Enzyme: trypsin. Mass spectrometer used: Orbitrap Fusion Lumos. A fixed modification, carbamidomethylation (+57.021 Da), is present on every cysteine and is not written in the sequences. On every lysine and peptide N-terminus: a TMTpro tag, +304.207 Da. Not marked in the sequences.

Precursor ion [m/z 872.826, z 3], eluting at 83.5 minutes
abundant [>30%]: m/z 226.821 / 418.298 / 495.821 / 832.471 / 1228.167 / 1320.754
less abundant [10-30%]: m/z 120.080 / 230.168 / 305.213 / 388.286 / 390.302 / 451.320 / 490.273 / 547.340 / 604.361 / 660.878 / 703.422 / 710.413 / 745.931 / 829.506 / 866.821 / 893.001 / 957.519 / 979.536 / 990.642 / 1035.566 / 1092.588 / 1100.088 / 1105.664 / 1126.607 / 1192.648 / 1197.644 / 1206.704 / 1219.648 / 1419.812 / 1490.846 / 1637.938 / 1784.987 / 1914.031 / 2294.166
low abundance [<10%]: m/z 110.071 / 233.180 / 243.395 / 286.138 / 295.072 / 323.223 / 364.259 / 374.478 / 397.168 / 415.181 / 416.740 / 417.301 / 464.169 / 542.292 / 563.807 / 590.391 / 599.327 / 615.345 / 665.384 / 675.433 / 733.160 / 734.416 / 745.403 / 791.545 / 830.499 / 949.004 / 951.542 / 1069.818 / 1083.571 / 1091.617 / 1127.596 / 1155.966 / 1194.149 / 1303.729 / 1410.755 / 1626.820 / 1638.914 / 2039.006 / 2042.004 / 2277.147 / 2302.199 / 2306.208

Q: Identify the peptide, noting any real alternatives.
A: IEGVEFFAVNTDAQALRK (secure)

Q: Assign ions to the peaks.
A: 495.821 (y6(2+)), 832.471 (b5), 418.298 (b1), 1320.754 (y9), 979.536 (b6), 451.320 (y1), 547.340 (b2), 990.642 (y6), 703.422 (b4), 390.302 (a1), 1035.566 (y16(2+)), 1126.607 (b7), 305.213 (whole tag), 1100.088 (y17(2+)), 1419.812 (y10), 604.361 (b3), 1637.938 (y12), 1490.846 (y11), 1914.031 (y14), 120.080 (imm. F), 957.519 (y14(2+)), 1197.644 (b8), 893.001 (y13(2+)), 1784.987 (y13), 1206.704 (y8), 866.821 (p-H2O(3+)), 660.878 (y9(2+)), 710.413 (y10(2+)), 1105.664 (y7), 745.931 (y11(2+)), 675.433 (a4), 1083.571 (b17(2+)), 590.391 (y2-NH3), 791.545 (y4), 1410.755 (b10), 1626.820 (b12), 951.542 (a6), 1303.729 (y9-NH3), 949.004 (y14-NH3(2+)), 286.138 (int EGV), 415.181 (int EGVE)

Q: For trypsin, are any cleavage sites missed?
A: 1 found, after R17.

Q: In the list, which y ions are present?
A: y1, y4, y6, y7, y8, y9, y10, y11, y12, y13, y14, y16 and y17.

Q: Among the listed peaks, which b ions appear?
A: b1, b2, b3, b4, b5, b6, b7, b8, b10, b12 and b17.

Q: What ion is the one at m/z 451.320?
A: The peak at m/z 451.320 is assigned to y1, which represents the last residue (K), charge 1+.